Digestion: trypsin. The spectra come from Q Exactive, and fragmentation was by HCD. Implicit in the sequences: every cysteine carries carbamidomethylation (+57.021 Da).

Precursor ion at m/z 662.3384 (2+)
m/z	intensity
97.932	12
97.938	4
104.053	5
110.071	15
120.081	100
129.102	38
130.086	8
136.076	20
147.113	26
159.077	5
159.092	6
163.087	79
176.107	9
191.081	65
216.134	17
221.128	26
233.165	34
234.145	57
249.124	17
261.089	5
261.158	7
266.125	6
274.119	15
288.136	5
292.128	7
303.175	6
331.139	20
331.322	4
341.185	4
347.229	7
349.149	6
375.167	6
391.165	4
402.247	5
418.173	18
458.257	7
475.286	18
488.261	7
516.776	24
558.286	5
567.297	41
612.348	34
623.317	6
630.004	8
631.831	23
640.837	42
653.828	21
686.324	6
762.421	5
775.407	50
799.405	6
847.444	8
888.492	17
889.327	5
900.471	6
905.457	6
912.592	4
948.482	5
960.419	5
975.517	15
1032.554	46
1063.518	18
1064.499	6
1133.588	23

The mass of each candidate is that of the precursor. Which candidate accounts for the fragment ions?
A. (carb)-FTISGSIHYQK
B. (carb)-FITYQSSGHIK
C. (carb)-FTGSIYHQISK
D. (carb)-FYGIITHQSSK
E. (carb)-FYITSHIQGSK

Candidate C: (carb)-FTGSIYHQISK.

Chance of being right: 85%
Ions assigned:
120.08	imm. F
163.09	a1
191.08	b1
234.15	y2
775.41	y6
1032.55	y9
567.30	y10^2+
129.10	y1-H2O
612.35	y5
147.11	y1
516.78	y9^2+
1133.59	y10
653.83	parent-NH3^2+
136.08	imm. Y
331.14	b3-H2O
475.29	y4
418.17	b4-H2O
888.49	y7
216.13	y2-H2O
274.12	b2-H2O
110.07	imm. H
975.52	y8
130.09	y1-NH3
488.26	y8^2+
292.13	b2
347.23	y3
458.26	y4-NH3
349.15	b3
266.13	int. HQ
960.42	b8-NH3
159.08	int. TG
558.29	y10-H2O^2+